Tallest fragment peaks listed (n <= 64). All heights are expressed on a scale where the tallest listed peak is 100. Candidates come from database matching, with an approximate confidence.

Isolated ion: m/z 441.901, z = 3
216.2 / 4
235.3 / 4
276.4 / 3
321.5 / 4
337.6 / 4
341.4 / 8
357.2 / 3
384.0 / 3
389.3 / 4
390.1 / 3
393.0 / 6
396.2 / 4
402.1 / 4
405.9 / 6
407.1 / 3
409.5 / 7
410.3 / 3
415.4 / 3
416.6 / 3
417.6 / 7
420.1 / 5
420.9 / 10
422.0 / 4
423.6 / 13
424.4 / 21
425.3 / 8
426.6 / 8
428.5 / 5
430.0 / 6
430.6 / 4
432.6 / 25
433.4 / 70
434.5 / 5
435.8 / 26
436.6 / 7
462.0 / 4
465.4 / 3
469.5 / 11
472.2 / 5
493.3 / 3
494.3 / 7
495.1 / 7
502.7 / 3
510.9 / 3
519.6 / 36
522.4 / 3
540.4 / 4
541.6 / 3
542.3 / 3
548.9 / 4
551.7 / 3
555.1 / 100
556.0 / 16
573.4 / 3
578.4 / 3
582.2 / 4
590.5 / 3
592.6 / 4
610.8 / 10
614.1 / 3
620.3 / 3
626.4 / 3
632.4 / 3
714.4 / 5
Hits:
1) SQAPEEAAAPPKK | 95%
Modifications: none
Chemical formula: C57H94N16O20
Explained intensity: 27%
Bonds covered: 4 of 12
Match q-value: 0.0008
Organism: Selaginella moellendorffii
Residues the ladder does not order: S1-Q2, P4-A8, P10-K13
Fragment matches: 555.1 y11++, 519.6 y10++, 469.5 y4, 216.2 b2, 540.4 y5

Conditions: The sample analysed here came from Selaginella moellendorffii. Sample conditions: run type: fraction series; material: green tissue; extract: native protein extract, size exclusion chromatography; fraction: SEC fraction 23. Digestion was done with trypsin. The measurements were made on Orbitrap Fusion Lumos. Fragments were measured at unit resolution, so match them within 0.5 m/z.